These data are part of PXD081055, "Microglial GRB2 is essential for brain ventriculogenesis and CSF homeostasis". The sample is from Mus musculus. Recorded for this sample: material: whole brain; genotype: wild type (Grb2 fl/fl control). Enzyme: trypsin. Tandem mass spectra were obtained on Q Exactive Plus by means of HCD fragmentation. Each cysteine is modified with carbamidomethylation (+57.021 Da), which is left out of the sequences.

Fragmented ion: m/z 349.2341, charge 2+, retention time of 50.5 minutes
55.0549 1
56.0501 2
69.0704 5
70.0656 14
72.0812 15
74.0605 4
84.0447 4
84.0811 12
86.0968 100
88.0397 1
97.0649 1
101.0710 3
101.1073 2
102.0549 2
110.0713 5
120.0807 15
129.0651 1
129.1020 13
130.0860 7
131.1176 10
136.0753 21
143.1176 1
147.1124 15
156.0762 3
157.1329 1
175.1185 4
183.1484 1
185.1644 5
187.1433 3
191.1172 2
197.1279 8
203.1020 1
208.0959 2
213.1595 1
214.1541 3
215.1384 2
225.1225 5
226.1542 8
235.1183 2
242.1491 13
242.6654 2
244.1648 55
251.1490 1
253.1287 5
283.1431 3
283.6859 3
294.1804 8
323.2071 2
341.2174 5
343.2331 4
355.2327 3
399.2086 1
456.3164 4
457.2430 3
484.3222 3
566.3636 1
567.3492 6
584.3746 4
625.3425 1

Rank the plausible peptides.
IAGIVPK
Match confidence: 98%
Lower-ranked matches: none found

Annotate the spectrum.
70.0656 Imm-P | 72.0812 Imm-V | 84.0811 Imm-K-NH3 | 86.0968 Imm-L/I | 101.0710 AG-CO internal | 101.1073 Imm-K | 129.0651 AG internal | 129.1020 y1-H2O | 130.0860 y1-NH3 | 147.1124 y1 | 157.1329 a2 | 185.1644 IV-CO internal | 197.1279 VP internal | 213.1595 IV internal | 214.1541 a3 | 226.1542 y2-H2O | 242.1491 b3 | 244.1648 y2 | 341.2174 AGIV internal | 343.2331 y3 | 355.2327 b4 | 456.3164 y4 | 567.3492 y6-NH3 | 584.3746 y6

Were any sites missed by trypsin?
No site was missed.

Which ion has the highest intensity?
That peak, m/z 86.0968, is Imm-L/I: the immonium ion of leucine or isoleucine.

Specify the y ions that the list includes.
y1, y2, y3, y4 and y6.

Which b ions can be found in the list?
b3 and b4.